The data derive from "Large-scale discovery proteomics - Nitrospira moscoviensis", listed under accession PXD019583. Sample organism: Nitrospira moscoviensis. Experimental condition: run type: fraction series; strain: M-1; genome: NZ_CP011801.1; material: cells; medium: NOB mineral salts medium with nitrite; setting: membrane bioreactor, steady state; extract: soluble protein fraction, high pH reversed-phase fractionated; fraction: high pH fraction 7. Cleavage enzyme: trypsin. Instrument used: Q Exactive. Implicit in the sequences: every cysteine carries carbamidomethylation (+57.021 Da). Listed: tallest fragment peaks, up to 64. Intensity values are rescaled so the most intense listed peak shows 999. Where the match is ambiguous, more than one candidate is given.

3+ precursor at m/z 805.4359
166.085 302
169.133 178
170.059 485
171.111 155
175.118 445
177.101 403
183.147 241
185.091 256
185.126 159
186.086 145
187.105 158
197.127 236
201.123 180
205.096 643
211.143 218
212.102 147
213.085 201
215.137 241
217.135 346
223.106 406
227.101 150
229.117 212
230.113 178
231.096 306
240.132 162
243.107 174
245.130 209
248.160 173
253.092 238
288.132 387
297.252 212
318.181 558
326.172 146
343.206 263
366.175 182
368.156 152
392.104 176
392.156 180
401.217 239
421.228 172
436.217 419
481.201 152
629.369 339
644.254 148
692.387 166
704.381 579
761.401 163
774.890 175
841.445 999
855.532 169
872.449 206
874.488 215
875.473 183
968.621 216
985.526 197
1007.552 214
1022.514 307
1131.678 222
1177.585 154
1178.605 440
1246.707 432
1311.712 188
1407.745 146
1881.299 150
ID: TWLLDPAPIPPSATIPDLQVGGR
Probability: 0.90
Modifications: none; Calculated mass: 2413.3005 Da; Mass error: -6.1 ppm; Bond coverage: 6 of 22; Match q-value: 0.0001; From protein: Glutathionylspermidine synthase pre-ATP-grasp-like domain-containing protein (NITMOv2_4077, A0A0K2GHR0); Protein's organism: Nitrospira moscoviensis; Order not fixed by the main ion series: T1-W2, L4-I9, P10-I15, P16-D17, L18-G22
Identified fragments: 175.12 (y1) | 629.37 (y6) | 841.45 (y8) | 421.23 (y8++) | 1407.75 (y14) | 704.38 (y14++) | 288.13 (b2) | 401.22 (b3) | 1007.55 (b9)